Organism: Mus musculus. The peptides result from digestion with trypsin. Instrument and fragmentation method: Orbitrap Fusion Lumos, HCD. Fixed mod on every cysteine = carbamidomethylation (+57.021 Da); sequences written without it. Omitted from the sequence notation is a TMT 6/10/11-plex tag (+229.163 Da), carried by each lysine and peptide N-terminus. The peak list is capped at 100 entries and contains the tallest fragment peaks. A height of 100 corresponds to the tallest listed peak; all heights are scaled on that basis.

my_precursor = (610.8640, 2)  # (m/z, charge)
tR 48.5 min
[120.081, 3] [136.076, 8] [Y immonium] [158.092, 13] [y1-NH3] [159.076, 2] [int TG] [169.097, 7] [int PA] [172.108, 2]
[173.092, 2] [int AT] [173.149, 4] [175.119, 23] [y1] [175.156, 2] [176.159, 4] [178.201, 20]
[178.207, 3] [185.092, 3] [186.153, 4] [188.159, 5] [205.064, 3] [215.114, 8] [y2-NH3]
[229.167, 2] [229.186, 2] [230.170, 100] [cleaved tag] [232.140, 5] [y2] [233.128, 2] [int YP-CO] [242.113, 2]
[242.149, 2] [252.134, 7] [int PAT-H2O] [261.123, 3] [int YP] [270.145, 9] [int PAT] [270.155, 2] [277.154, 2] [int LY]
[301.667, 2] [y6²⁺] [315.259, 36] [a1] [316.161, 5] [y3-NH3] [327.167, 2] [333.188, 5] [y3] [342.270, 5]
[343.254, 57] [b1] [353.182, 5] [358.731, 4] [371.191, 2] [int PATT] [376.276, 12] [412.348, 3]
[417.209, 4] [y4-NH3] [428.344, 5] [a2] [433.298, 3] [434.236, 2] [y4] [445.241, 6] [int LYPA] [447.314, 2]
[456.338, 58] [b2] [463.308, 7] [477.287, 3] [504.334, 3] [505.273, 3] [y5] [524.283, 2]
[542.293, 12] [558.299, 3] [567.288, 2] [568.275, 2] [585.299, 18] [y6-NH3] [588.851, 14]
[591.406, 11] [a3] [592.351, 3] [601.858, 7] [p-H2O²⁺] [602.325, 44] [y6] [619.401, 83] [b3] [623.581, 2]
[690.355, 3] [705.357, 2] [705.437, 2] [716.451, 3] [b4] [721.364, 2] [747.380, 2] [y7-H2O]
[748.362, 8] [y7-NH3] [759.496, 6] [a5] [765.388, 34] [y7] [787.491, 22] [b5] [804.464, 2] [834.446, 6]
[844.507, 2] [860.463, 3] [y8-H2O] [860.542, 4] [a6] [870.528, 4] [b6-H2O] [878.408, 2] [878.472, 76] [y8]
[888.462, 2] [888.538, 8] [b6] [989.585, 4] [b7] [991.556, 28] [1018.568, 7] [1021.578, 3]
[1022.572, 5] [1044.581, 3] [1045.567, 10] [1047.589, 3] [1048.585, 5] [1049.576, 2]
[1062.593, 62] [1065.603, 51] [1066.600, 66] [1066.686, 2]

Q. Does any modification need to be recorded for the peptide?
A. None.

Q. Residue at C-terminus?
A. The residue is arginine (R).

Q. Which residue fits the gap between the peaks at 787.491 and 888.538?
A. That is a gap of 101.047, so it matches threonine (T) (residue mass 101.048).

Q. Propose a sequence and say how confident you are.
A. ILYPATTGR
Reliability: almost certain

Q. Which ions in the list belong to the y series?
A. y1, y2, y3, y4, y5, y6, y7 and y8.

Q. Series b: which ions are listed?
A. b1, b2, b3, b4, b5, b6 and b7.

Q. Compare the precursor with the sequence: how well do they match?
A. Theoretical m/z 610.8637; mass error +0.6 ppm.

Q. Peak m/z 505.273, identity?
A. That peak, m/z 505.273, is y5: the last 5 residues (ATTGR), charge 1+.